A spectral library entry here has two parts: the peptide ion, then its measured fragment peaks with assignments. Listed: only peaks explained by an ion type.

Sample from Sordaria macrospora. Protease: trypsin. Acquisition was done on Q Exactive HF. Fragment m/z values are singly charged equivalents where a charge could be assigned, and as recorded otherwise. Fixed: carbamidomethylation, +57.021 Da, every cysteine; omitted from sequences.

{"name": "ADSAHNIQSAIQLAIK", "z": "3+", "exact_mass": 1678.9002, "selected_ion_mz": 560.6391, "data": [[129.103, 71, "y1-H2O"], [130.087, 52, "y1-NH3"], [147.113, 100, "y1"], [159.077, 52, "a2"], [187.072, 43, "b2"], [260.197, 16, "y2"], [313.186, 19, "int. AIQ"], [331.235, 39, "y3"], [410.181, 30, "int. SAHN"], [444.320, 51, "y4"], [555.351, 20, "y5-NH3"], [572.375, 64, "y5"], [596.246, 40, "b6"], [685.457, 53, "y6"], [709.328, 70, "b7"], [756.496, 20, "y7"], [843.531, 61, "y8"]]}
Estimated confidence: secure

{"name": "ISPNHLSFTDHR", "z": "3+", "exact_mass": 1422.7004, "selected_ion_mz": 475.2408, "data": [[110.072, 27, "imm(H)"], [120.081, 48, "imm(F)"], [173.129, 36, "a2"], [175.120, 31, "y1"], [184.108, 4, "int. PN-CO"], [201.125, 17, "b2"], [212.102, 11, "int. PN"], [223.156, 4, "int. HL-CO"], [249.123, 14, "int. FT"], [251.150, 12, "int. HL"], [252.109, 4, "int. NH"], [294.169, 3, "y2-H2O"], [295.149, 3, "y2-NH3"], [312.178, 100, "y2"], [349.162, 15, "int. PNH"], [427.207, 3, "y3"], [497.755, 3, "y8-H2O^2"], [506.749, 11, "y8^2"], [528.254, 10, "y4"], [531.271, 3, "b5-H2O"], [675.316, 10, "y5"], [762.352, 45, "y6"], [875.439, 22, "y7"], [1012.492, 5, "y8"]]}
Estimated confidence: secure

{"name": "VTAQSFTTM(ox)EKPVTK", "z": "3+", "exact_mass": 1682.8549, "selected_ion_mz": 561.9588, "data": [[120.081, 34, "imm(F)"], [129.102, 44, "y1-H2O"], [130.087, 10, "y1-NH3"], [145.097, 18, "int. TA-CO"], [147.113, 20, "y1"], [172.109, 5, "int. AQ-CO"], [173.092, 10, "int. TA"], [173.129, 64, "a2"], [183.113, 35, "b2-H2O"], [200.103, 34, "int. AQ"], [201.123, 39, "b2"], [216.098, 6, "int. QS"], [248.160, 30, "y2"], [254.152, 5, "b3-H2O"], [258.142, 5, "int. EK"], [269.123, 8, "int. AQS-H2O"], [287.135, 8, "int. AQS"], [405.177, 5, "int. M(ox)EK"], [434.200, 5, "int. AQSF"], [444.283, 57, "y4"], [475.254, 8, "y8^2"], [572.380, 10, "y5"], [599.313, 21, "y10^2"], [701.423, 8, "y6"], [706.855, 10, "y12^2"], [710.377, 6, "y13-CH4SO^2"], [742.375, 29, "y13^2"], [760.904, 8, "y14-CH4SO^2"], [784.387, 8, "y14-NH3^2"], [792.902, 17, "y14^2"], [848.449, 8, "y7"], [885.503, 10, "y8-CH4SO"], [949.497, 21, "y8"], [986.549, 10, "y9-CH4SO"], [1050.550, 36, "y9"], [1284.650, 100, "y11"], [1394.688, 36, "y12-H2O"]]}
Estimated confidence: secure

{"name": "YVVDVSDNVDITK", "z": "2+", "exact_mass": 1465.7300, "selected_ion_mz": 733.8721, "data": [[129.102, 9, "y1-H2O"], [130.086, 4, "y1-NH3"], [136.076, 56, "imm(Y)"], [147.113, 7, "y1"], [169.098, 2, "int. VS-H2O"], [171.149, 2, "int. VV-CO"], [187.108, 11, "int. VS"], [199.144, 2, "int. VV"], [215.103, 10, "int. VD"], [215.138, 2, "int. IT"], [229.118, 2, "int. DI"], [235.144, 100, "a2"], [248.160, 8, "y2"], [263.139, 63, "b2"], [314.170, 7, "int. VVD"], [361.242, 5, "y3"], [362.208, 5, "b3"], [416.179, 2, "int. VSDN"], [444.171, 2, "int. DNVD"], [476.273, 13, "y4"], [477.233, 12, "b4"], [575.341, 2, "y5"], [689.384, 9, "y6"], [804.411, 9, "y7"], [891.441, 46, "y8"], [990.512, 21, "y9"], [1087.535, 2, "y10-H2O"], [1105.535, 42, "y10"], [1186.591, 1, "y11-H2O"], [1204.603, 52, "y11"]]}
Estimated confidence: secure

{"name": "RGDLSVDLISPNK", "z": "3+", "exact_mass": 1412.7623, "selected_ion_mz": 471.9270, "data": [[129.102, 99, "y1-H2O"], [130.086, 15, "y1-NH3"], [147.113, 31, "y1"], [261.155, 7, "y2"], [329.155, 11, "b3"], [341.182, 5, "y3-NH3"], [358.209, 58, "y3"], [442.242, 13, "b4"], [445.241, 66, "y4"], [511.262, 46, "b5-H2O"], [558.327, 29, "y5"], [600.344, 15, "a6"], [628.336, 14, "b6"], [743.364, 100, "b7"], [786.427, 18, "y7"], [856.451, 17, "b8"]]}
Estimated confidence: secure